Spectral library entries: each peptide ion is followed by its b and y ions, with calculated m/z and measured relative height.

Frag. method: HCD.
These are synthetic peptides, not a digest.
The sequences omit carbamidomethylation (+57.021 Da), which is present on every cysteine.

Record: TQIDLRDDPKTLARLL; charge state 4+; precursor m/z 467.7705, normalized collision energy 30
132.102 1 y1
230.114 38 b2
245.186 1 y2
293.208 1 y5²⁺
343.198 2 b3
343.732 1 y6²⁺
401.287 2 y3
407.779 13 y7²⁺
456.305 100 y8²⁺
458.225 3 b4
470.952 3 y12³⁺
472.324 18 y4
479.235 6 b8²⁺
509.295 1 y13³⁺
546.989 4 y14³⁺
585.408 22 y5
589.676 2 y15³⁺
686.456 70 y6
705.925 1 y12²⁺
763.438 2 y13²⁺
814.551 9 y7
842.437 1 b7
911.604 1 y8
957.464 1 b8

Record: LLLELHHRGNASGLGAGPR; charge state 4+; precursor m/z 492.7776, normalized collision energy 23
165.100 2 y3²⁺
200.619 4 y4²⁺
227.175 9 b2
229.130 11 y5²⁺
272.172 4 y2
285.672 4 y6²⁺
286.173 1 b7³⁺
329.193 29 y3
400.230 13 y4
418.907 1 b11³⁺
447.918 2 b12³⁺
450.238 1 y10²⁺
457.252 62 y5
466.925 6 b13³⁺
500.603 2 y15³⁺
504.620 2 b14³⁺
523.627 6 b15³⁺
543.617 4 y16³⁺
547.306 2 b16³⁺
570.336 2 y6
581.312 81 y17³⁺
619.006 27 y18³⁺
625.329 4 y13²⁺
627.357 4 y7
627.857 3 b11²⁺
671.373 4 b12²⁺
693.859 1 y14²⁺
699.884 100 b13²⁺
756.426 29 b14²⁺
784.936 26 b15²⁺
785.426 21 y9
820.455 1 b16²⁺

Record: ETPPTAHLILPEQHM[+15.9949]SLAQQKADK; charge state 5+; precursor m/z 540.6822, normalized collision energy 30
147.113 13 y1
231.098 11 b2
262.140 7 y2
333.177 14 y3
394.717 3 y7²⁺
461.272 9 y4
494.775 8 y9²⁺
522.275 3 b14³⁺
542.935 64 y14³⁺
568.292 9 y10²⁺
580.630 18 y15³⁺
589.330 12 y5
618.324 41 y16³⁺
636.822 18 y11²⁺
700.851 7 y12²⁺
717.389 9 y6
725.384 3 y19³⁺
765.372 8 y13²⁺
782.910 9 b14²⁺
788.426 14 y7
791.418 13 y21³⁺
813.899 100 y14²⁺
856.427 2 b15²⁺
870.441 29 y15²⁺
901.510 4 y8
926.983 11 y16²⁺
983.525 3 y17²⁺
988.542 10 y9
1135.578 4 y10

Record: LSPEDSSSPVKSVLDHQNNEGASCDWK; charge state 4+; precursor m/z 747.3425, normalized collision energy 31
147.113 32 y1
201.123 73 b2
333.192 88 y2
448.219 7 y3
608.250 8 y4
695.282 24 y5
723.297 17 y12²⁺
728.676 8 y19³⁺
741.017 9 b21³⁺
815.708 8 y22³⁺
823.340 46 y7
854.050 51 y23³⁺
897.065 24 y24³⁺
929.416 100 y25³⁺
930.402 70 y16²⁺
952.383 20 y8
994.450 22 y17²⁺
1066.426 12 y9
1092.511 9 y19²⁺
1180.469 18 y10

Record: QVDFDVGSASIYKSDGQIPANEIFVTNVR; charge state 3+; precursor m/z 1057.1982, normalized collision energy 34
175.119 10 y1
228.134 14 b2
274.187 3 y2
343.161 14 b3
388.230 6 y3
489.274 17 y8²⁺
489.278 17 y4
588.346 11 y5
605.257 6 b5
630.341 9 y11²⁺
704.325 3 b6
735.415 33 y6
835.389 3 b16²⁺
848.499 17 y7
919.416 1 b9
944.500 2 y17²⁺
977.541 7 y8
1006.448 1 b10
1091.584 11 y9
1162.621 9 y10
1233.635 2 y23²⁺
1259.674 100 y11
1372.758 7 y12
1557.838 6 y14
1672.865 3 y15
1759.897 5 y16

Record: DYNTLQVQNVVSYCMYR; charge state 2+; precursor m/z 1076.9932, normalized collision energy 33
175.119 18 y1
279.098 14 b2
338.182 14 y2
393.140 32 b3
494.188 55 b4
629.253 44 y4
792.317 14 y5
879.349 100 y6
978.417 93 y7
1191.529 54 y9
1319.587 92 y10
1418.656 52 y11
1546.714 37 y12

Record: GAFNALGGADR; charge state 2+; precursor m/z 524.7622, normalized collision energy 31
129.066 5 b2
175.119 11 y1
238.117 2 y5²⁺
276.134 5 b3
330.177 2 y7²⁺
361.183 2 y3
387.199 1 y8²⁺
390.177 5 b4
418.204 15 y4
460.733 4 y9²⁺
461.214 15 b5
475.226 100 y5
574.298 5 b6
588.310 58 y6
659.347 34 y7
773.390 29 y8
920.458 5 y9

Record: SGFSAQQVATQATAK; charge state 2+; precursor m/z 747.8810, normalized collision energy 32
145.061 4 b2
147.113 9 y1
218.150 13 y2
292.129 31 b3
319.198 21 y3
379.161 16 b4
390.235 23 y4
450.198 13 b5
459.256 1 y9²⁺
518.293 17 y5
523.285 2 y10²⁺
578.257 10 b6
602.320 2 y12²⁺
619.341 42 y6
675.854 1 y13²⁺
690.378 100 y7
706.315 9 b7
789.446 72 y8
805.384 6 b8
876.421 2 b9
917.505 58 y9
977.469 1 b10
1045.564 41 y10
1116.601 25 y11
1176.564 1 b12
1203.633 19 y12